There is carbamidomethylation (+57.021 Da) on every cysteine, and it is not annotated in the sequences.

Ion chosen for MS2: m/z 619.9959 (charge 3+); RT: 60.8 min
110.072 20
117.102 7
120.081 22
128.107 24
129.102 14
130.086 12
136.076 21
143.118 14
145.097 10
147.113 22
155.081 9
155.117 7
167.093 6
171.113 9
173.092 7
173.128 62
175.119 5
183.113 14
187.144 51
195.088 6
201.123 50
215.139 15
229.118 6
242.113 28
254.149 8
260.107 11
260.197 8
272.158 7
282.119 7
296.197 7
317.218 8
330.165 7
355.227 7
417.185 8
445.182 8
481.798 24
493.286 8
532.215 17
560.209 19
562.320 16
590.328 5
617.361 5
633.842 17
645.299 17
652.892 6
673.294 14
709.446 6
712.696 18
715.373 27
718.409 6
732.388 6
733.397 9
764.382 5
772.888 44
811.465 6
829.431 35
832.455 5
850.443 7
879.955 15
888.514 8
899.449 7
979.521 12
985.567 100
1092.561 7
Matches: {"VTIDYSGHPGLTTAQGIK": "high"}
Formula: C82H132N22O27; Calculated mass: 1856.9632 Da; Precursor mass error: +1.4 ppm; Bonds covered: 13 of 17; Protein's organism: Phaffia rhodozyma; Order not fixed by the main ion series: G7-H8, G10-L11, T13-Q15
Annotation: 985.567 (y10), 173.128 (a2), 187.144 (int. TI-CO), 201.123 (b2), 772.888 (y15 2+), 829.431 (y16 2+), 715.373 (y14 2+), 147.113 (y1), 136.076 (Imm-Y), 110.072 (Imm-H), 633.842 (y13 2+), 215.139 (int. TI), 879.955 (y17 2+), 129.102 (y1-H2O), 183.113 (b2-H2O), 143.118 (int. GL-CO), 130.086 (y1-NH3), 145.097 (int. TA-CO), 171.113 (int. GL), 155.081 (int. PG), 317.218 (y3), 254.149 (int. GLT-H2O), 260.197 (y2), 493.286 (y10 2+), 445.182 (int. YSGH), 888.514 (y9), 173.092 (int. TA), 330.165 (int. TID), 282.119 (int. SGH), 296.197 (b3-H2O), 272.158 (int. GLT), 195.088 (int. GH), 229.118 (int. ID), 718.409 (y7), 167.093 (int. GH-CO), 590.328 (y12 2+), 617.361 (y6), 764.382 (y15-NH3 2+)

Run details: The sample was obtained from Phaffia rhodozyma. The sample: strain: CBS 6938; material: cells; time: 12 h culture; extract: K-ε-GG ubiquitin remnant peptide enrichment. enzyme=trypsin. Spectra were recorded on Q Exactive HF-X using HCD fragmentation.